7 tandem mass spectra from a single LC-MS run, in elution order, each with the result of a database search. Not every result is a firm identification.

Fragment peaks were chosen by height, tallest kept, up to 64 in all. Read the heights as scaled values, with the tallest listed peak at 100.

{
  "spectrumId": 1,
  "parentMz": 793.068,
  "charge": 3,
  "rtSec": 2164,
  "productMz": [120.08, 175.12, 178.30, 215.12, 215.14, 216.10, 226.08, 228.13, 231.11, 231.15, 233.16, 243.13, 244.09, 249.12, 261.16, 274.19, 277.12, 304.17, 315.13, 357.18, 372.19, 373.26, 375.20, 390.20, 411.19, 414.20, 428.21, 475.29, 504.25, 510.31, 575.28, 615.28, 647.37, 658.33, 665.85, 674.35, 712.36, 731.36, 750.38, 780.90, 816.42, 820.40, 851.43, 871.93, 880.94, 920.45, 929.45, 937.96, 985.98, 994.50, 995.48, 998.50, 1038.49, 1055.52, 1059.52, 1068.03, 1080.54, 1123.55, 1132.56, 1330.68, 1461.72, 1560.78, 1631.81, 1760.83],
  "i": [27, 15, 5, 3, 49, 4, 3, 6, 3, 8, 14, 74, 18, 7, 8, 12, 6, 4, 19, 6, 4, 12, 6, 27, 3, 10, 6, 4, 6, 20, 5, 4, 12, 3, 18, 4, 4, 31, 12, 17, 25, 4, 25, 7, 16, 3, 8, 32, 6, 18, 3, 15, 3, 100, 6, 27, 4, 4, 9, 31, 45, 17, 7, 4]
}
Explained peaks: 175.12 -> y1 +R, 274.19 -> y2 +V, 373.26 -> y3 +V, 510.31 -> y4 +H, 647.37 -> y5 +H, 1055.52 -> y8 +FTC[Carbamidomethyl], 243.13 -> b2 +IE, 390.20 -> b3 +F, 1038.49 -> y8-NH3, 372.19 -> b3-H2O, 215.14 -> a2, 315.13 -> NEA internal, 357.18 -> LNE internal, 375.20 -> FLN internal, 428.21 -> LNEA internal, 504.25 -> EFLN internal, 120.08 -> F immonium
Candidate peptides:
1. IEFLNEASVMKGFTC[Carbamidomethyl]HHVVR as its M+3 isotope | fairly confident, 90%

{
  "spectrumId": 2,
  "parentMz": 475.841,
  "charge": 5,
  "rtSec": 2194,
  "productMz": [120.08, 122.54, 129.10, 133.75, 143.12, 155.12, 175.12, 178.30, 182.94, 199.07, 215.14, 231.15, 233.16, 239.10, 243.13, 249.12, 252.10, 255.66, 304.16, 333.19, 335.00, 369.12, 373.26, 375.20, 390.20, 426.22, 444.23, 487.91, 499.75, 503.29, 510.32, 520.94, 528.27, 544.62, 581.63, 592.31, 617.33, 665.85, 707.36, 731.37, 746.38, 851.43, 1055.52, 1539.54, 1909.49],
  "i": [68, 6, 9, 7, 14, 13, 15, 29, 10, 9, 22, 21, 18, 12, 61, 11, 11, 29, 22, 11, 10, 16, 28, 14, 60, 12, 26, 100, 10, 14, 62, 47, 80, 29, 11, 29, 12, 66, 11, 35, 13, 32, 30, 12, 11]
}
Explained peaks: 175.12 -> y1 +R, 373.26 -> y3 +VV, 510.32 -> y4 +H, 255.66 -> y4++, 1055.52 -> y8, 528.27 -> y8++, 243.13 -> b2 +IE, 390.20 -> b3 +F, 503.29 -> b4 +L, 617.33 -> b5 +N, 746.38 -> b6 +E, 215.14 -> a2, 249.12 -> FT internal, 333.19 -> KGF internal, 375.20 -> FLN internal, 120.08 -> F immonium
Candidate peptides:
1. IEFLNEASVMKGFTC[Carbamidomethyl]HHVVR as its M+1 isotope | fairly confident, 85%

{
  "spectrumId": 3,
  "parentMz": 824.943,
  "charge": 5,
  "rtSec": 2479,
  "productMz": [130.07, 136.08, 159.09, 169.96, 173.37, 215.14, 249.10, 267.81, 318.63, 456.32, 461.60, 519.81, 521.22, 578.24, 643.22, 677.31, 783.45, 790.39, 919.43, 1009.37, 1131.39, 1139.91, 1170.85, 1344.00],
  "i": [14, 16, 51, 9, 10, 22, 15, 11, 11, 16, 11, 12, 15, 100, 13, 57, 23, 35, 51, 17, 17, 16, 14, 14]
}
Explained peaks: 521.22 -> y4, 578.24 -> y5 +G, 677.31 -> y6 +V, 790.39 -> y7 +I, 919.43 -> y8 +E, 1139.91 -> b18++, 249.10 -> b2-NH3, 1131.39 -> b18-NH3++, 136.08 -> Y immonium, 159.09 -> W immonium
Candidate peptides:
1. QHMENEMAHYAC[Carbamidomethyl]DC[Carbamidomethyl]WDAESKTSYGWIEIVGC[Carbamidomethyl]ADR as its M+1 isotope | tentative, 60%

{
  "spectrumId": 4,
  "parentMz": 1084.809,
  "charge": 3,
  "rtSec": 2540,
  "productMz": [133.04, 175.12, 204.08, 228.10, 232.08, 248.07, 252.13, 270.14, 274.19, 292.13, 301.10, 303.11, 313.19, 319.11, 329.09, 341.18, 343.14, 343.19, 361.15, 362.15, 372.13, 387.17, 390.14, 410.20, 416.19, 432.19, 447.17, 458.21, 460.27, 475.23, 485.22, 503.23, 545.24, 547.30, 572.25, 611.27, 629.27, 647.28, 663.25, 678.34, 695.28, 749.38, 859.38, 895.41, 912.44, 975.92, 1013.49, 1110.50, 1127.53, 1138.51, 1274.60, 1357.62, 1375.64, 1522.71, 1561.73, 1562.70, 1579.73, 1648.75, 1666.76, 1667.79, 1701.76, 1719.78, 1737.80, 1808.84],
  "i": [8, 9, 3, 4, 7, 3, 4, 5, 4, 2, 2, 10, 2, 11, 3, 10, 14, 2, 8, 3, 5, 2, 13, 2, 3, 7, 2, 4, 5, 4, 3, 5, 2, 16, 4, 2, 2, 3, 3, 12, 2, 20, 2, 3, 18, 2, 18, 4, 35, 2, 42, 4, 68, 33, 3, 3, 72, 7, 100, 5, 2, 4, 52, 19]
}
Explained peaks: 175.12 -> y1 +R, 475.23 -> y4 +AND, 1110.50 -> b17++, 387.17 -> y3-NH3, 572.25 -> y5-NH3
Candidate peptides:
1. HFYTFTNEHHRETYVEQEQGENANDR as its M+1 isotope | tentative, 40%

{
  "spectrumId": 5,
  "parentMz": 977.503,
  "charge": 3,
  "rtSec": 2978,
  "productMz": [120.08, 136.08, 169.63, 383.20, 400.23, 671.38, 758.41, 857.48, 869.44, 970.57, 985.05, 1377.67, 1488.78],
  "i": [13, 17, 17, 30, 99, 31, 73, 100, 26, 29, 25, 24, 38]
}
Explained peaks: 400.23 -> y3 +PQR, 671.38 -> y6 +GTL, 758.41 -> y7 +S, 857.48 -> y8 +V, 970.57 -> y9 +I, 383.20 -> y3-NH3
Candidate peptides:
1. WGAIGDVGILVETMSTNDTIVSGTLPQR | fairly confident, 90%

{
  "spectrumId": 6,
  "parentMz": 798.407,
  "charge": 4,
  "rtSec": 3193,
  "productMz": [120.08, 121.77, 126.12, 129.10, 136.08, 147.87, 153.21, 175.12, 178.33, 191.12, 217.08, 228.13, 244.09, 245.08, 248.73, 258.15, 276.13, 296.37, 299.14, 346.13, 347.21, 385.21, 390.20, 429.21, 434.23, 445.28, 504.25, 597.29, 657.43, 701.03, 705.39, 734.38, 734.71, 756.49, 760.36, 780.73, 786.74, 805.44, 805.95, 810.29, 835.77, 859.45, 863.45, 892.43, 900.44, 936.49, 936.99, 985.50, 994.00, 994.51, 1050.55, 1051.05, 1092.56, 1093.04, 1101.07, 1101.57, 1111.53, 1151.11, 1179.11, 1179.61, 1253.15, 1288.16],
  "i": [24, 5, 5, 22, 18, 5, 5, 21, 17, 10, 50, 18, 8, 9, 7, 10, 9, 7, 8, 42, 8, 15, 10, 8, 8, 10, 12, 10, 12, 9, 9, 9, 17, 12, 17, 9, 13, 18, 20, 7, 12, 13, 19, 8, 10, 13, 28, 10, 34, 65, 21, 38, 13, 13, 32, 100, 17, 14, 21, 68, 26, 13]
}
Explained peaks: 175.12 -> y1 +R, 805.95 -> y14++, 863.45 -> y15++ +D, 936.99 -> y16++ +F, 994.51 -> y17++ +D, 1051.05 -> y18++ +I, 701.03 -> y18+++, 1101.57 -> y19++ +T, 734.71 -> y19+++, 1151.11 -> y20++ +V, 1179.61 -> y21++ +G, 786.74 -> y21+++, 1253.15 -> y22++ +F, 835.77 -> y22+++, 859.45 -> y23+++ +A, 217.08 -> b2 +TD, 346.13 -> b3 +E, 985.50 -> y17-H2O++, 1092.56 -> y19-H2O++, 597.29 -> b6-H2O, 228.13 -> GVA internal, 245.08 -> DE internal, 258.15 -> GVT internal, 120.08 -> F immonium
Candidate peptides:
1. TDEIGVAFGVTIDFDTVN[Deamidated]KTPHTATLRDR | tentative, 60%

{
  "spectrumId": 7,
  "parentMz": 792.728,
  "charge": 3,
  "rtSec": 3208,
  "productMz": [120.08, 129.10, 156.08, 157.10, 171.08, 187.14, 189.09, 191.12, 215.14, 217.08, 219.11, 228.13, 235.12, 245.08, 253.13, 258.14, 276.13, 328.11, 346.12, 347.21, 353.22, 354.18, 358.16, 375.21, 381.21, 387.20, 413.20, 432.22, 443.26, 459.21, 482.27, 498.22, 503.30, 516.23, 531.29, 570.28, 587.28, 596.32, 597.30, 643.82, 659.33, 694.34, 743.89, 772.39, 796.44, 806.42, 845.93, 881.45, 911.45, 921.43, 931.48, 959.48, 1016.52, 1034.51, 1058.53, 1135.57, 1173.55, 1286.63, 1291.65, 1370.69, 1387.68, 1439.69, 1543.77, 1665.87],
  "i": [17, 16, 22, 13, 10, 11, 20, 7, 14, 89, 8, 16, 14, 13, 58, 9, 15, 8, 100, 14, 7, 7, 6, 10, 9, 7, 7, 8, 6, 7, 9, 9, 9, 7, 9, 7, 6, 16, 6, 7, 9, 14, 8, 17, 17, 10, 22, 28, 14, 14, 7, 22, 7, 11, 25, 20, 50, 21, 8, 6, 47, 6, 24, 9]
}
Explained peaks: 156.08 -> y1 +H, 253.13 -> y2 +P, 354.18 -> y3 +T, 482.27 -> y4 +K, 596.32 -> y5 +N, 796.44 -> y7 +TV, 911.45 -> y8 +D, 1058.53 -> y9 +F, 1173.55 -> y10 +D, 587.28 -> y10++, 1286.63 -> y11 +I, 643.82 -> y11++, 1387.68 -> y12 +T, 694.34 -> y12++, 743.89 -> y13++ +V, 1543.77 -> y14 +G, 772.39 -> y14++, 845.93 -> y15++ +F, 881.45 -> y16++ +A, 959.48 -> y18++ +GV, 217.08 -> b2 +TD, 346.12 -> b3 +E, 459.21 -> b4 +I, 516.23 -> b5 +G, 235.12 -> y2-H2O, 328.11 -> b3-H2O, 498.22 -> b5-H2O, 189.09 -> a2, 129.10 -> GV-CO internal, 157.10 -> GV internal, 187.14 -> TI-CO internal, 191.12 -> AF-CO internal, 215.14 -> TI internal, 219.11 -> AF internal, 228.13 -> GVA internal, 245.08 -> DE internal, 258.14 -> GVT internal, 276.13 -> AFG internal, 358.16 -> DEI internal, 375.21 -> GVAF internal, 443.26 -> TVNK internal, 120.08 -> F immonium
Candidate peptides:
1. TDEIGVAFGVTIDFDTVNKTPH | confident, 99%

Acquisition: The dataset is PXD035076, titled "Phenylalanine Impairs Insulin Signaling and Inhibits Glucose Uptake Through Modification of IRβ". Biological source: Homo sapiens. The study asks whether phenylalanine impairs insulin signalling by modifying the insulin receptor. FLAG-tagged insulin receptor was expressed in HepG2 cells grown without or with methyl-phenylalanine, immunoprecipitated and analysed by LC-MS/MS to detect phenylalanylation of lysine 1057/1079 of the receptor beta chain. FLAG-tagged insulin receptor expressed in HepG2 cells, anti-FLAG magnetic bead pulldown, on-bead trypsin digestion; data-dependent LC-MS/MS on Orbitrap Fusion Lumos with HCD, compared against synthetic standard peptides. Conditions of this sample: strain: HepG2; material: cells; genotype: ectopic expression of FLAG-tagged insulin receptor; extract: anti-FLAG immunoprecipitate of insulin receptor, on-bead trypsin digest. The digesting enzyme was trypsin. Data were collected with HCD fragmentation on Orbitrap Fusion Lumos.